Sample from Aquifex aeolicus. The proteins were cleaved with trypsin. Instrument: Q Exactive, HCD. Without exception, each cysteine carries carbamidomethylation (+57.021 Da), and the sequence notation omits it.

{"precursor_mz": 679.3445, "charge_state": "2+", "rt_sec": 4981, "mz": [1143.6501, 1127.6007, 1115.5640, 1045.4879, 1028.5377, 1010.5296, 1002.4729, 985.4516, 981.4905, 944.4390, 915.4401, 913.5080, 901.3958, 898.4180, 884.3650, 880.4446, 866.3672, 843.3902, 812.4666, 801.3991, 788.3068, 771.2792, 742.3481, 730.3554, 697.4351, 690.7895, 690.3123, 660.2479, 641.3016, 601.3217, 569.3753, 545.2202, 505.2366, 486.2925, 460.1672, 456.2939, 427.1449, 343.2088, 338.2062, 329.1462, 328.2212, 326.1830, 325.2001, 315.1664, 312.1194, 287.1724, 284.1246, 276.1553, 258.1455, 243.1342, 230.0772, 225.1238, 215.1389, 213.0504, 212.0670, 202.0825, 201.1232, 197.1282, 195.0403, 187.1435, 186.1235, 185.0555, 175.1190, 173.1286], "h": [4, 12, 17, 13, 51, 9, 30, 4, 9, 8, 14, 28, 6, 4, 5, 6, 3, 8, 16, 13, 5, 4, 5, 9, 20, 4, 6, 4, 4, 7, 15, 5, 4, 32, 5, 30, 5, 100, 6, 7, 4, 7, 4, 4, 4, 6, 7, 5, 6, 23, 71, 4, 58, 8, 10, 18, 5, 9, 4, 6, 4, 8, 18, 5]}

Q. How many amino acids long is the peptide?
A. 12 amino acid residues.

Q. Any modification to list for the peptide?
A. No, none to report.

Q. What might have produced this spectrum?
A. EILSNAEDPIEK (confidence 0.99)

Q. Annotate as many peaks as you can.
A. 215.1389 is a2, 225.1238 is b2-18, 243.1342 is b2, 258.1455 is y2-18, 276.1553 is y2, 315.1664 is LSN internal, 328.2212 is a3, 338.2062 is b3-18, 486.2925 is y4, 601.3217 is y5, 730.3554 is y6, 801.3991 is y7, 898.4180 is y8-17, 915.4401 is y8, 985.4516 is y9-17, 1002.4729 is y9, 1115.5640 is y10